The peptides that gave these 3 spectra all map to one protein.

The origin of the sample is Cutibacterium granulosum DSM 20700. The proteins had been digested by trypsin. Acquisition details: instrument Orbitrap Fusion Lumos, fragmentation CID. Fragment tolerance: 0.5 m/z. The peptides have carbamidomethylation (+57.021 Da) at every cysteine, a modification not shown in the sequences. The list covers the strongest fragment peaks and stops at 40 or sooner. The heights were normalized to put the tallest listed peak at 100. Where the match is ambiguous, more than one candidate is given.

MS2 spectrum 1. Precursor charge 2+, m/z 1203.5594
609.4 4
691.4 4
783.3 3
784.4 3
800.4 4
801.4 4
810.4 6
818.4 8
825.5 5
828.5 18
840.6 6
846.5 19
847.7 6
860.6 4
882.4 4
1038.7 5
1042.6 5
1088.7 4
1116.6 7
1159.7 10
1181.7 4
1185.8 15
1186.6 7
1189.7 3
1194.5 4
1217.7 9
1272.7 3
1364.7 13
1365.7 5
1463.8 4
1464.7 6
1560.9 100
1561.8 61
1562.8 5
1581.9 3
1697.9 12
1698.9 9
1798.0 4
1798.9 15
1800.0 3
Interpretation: TTEYLTHPVFTSFGSETAMMR (secure)
Peak assignments: y5 (609.4) | b6-H2O (691.4) | a7 (818.4) | y7 (825.5) | b7-H2O (828.5) | y15-H2O 2+ (840.6) | b7 (846.5) | b7 isotope (847.7) | y8 (882.4) | b9 (1042.6) | y10 (1116.6) | b10 (1189.7) | y11 (1217.7) | b11-H2O (1272.7) | y12 (1364.7) | y12 isotope (1365.7) | y13 (1463.8) | y14 (1560.9) | y14 isotope (1561.8) | b14 (1581.9) | y15 (1697.9) | y15 isotope (1698.9) | b16 (1798.0) | y16 (1798.9) | y16 isotope (1800.0)

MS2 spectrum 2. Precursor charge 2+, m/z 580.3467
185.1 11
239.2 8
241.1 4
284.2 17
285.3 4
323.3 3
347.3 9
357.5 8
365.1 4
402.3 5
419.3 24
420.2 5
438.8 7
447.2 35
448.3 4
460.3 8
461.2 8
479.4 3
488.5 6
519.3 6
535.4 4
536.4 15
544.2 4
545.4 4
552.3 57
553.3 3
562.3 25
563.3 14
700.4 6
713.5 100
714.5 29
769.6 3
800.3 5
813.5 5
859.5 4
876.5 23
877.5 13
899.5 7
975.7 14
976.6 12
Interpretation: LAVYPGVIATR (secure)
Peak assignments: b2 (185.1) | b3 (284.2) | y3 (347.3) | y7 2+ (357.5) | a4 (419.3) | y8 2+ (438.8) | b4 (447.2) | b4 isotope (448.3) | y4 (460.3) | y9-H2O 2+ (479.4) | y9 2+ (488.5) | b5 (544.2) | b7 (700.4) | y7 (713.5) | y7 isotope (714.5) | b8 (813.5) | y8-NH3 (859.5) | y8 (876.5) | y8 isotope (877.5) | y9 (975.7)

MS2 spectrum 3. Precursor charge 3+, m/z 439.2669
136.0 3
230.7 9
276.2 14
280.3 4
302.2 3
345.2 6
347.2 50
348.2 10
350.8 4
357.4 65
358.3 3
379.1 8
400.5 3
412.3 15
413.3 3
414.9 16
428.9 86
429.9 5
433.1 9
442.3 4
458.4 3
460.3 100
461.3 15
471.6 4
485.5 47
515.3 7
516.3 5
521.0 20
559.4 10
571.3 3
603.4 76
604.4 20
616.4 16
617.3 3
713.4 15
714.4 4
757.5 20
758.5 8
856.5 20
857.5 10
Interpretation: RLAVYPGVIATR (secure)
Peak assignments: Imm-Y (136.0) | y4 2+ (230.7) | y2 (276.2) | y5 2+ (280.3) | b5 2+ (302.2) | y3 (347.2) | b6 2+ (350.8) | y7 2+ (357.4) | b7 2+ (379.1) | a4 (412.3) | b8 2+ (428.9) | y4-H2O (442.3) | y4 (460.3) | y4 isotope (461.3) | b9 2+ (485.5) | b10 2+ (521.0) | y5 (559.4) | b5 (603.4) | b5 isotope (604.4) | y6 (616.4) | y6 isotope (617.3) | y7 (713.4) | y7 isotope (714.4) | b7 (757.5) | b7 isotope (758.5) | b8 (856.5) | b8 isotope (857.5)

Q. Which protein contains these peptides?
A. Glycine dehydrogenase (decarboxylating) (gcvP, A0A9X5LVM4).

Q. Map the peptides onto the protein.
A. TTEYLTHPVFTSFGSETAMMR (483-503), RLAVYPGVIATR (939-950), LAVYPGVIATR (940-950).

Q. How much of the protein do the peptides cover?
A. Together they cover 33 out of 1002 residues (3%).